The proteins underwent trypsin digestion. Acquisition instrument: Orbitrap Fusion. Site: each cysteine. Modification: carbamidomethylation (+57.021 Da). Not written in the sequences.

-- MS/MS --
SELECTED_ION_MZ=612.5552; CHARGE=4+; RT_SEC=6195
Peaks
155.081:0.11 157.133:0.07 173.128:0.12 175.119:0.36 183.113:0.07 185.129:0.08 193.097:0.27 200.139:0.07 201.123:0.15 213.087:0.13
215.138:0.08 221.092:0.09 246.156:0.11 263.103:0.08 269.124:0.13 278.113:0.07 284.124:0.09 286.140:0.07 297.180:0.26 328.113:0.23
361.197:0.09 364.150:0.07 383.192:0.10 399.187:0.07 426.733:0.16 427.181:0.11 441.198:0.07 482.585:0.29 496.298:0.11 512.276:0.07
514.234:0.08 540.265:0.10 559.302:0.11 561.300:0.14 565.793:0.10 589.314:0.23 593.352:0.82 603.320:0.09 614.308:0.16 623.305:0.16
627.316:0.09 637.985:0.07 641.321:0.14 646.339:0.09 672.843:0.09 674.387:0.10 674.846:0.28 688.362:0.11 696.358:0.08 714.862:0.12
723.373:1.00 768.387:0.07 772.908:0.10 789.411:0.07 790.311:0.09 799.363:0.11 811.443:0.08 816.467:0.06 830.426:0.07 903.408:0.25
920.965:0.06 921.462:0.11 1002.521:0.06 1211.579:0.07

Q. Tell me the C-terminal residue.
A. That is arginine (R).

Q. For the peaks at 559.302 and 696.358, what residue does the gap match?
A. The match is histidine (H): gap 137.056, residue mass 137.059.

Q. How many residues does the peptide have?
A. A total of 21 residues.

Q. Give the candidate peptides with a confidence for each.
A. {"LPDDVTFDVPGNPLDRHPTWR": "confident, 99%"}

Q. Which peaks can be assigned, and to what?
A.
y1	175.119
y2	361.197
y4	559.302
y5	696.358
y6++	426.733
y9++	589.314
y10++	646.339
y11++	674.846
y12++	723.373
y12+++	482.585
y13++	772.908
y14++	830.426
b4	441.198
b5	540.265
b8	903.408
y12-NH3++	714.862
b6-H2O	623.305
int. PG	155.081
int. VT-CO	173.128
int. VT-H2O	183.113
int. VT	201.123
int. PD	213.087
int. FD	263.103
int. PGN	269.124
int. PDD	328.113
int. TFD	364.150
int. PDDV	427.181
Probably co-isolated: MPDAVIGDMDSLPALHR (3+, m/z 613.30): y4 496.298, b5 514.234, y5 593.352, b6 627.316, b8 799.363, y11 1211.579